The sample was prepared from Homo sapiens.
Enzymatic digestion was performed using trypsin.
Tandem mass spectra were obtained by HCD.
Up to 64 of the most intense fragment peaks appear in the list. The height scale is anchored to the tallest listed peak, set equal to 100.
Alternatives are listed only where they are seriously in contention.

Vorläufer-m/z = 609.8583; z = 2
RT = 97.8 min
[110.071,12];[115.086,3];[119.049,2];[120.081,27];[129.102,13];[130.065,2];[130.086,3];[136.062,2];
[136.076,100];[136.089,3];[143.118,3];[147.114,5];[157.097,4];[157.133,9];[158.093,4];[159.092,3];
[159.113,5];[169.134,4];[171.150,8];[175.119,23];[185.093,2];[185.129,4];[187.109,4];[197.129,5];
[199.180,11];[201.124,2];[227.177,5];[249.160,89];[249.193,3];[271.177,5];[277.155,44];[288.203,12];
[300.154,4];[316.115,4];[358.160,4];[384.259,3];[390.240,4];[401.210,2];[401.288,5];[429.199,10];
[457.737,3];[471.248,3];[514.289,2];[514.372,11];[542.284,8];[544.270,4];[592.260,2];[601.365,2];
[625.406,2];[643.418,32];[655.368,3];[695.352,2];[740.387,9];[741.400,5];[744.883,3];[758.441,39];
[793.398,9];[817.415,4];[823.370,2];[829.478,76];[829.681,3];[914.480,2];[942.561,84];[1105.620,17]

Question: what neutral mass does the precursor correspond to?
From (m/z − 1.00728) × 2 we get 1217.702 Da.

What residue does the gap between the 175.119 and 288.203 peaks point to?
The spacing comes out at 113.084. That corresponds to leucine or isoleucine (L/I), residue mass 113.084.

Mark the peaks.
175.119 is y1 +R, 288.203 is y2 +I, 401.288 is y3 +I, 514.372 is y4 +I, 643.418 is y5 +E, 758.441 is y6 +D, 829.478 is y7 +A, 942.561 is y8 +L, 1105.620 is y9 +Y, 277.155 is b2 +LY, 390.240 is b3 +L, 158.093 is y1-NH3, 271.177 is y2-NH3, 384.259 is y3-NH3, 625.406 is y5-H2O, 249.160 is a2, 157.133 is int. LA-CO, 185.129 is int. LA, 199.180 is int. II-CO, 227.177 is int. II, 300.154 is int. LAD, 316.115 is int. ADE, 358.160 is int. DEI, 429.199 is int. LADE, 471.248 is int. DEII, 136.076 is Y immonium

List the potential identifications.
LYLADEIIIR (high)

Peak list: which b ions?
b2 and b3.

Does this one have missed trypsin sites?
No.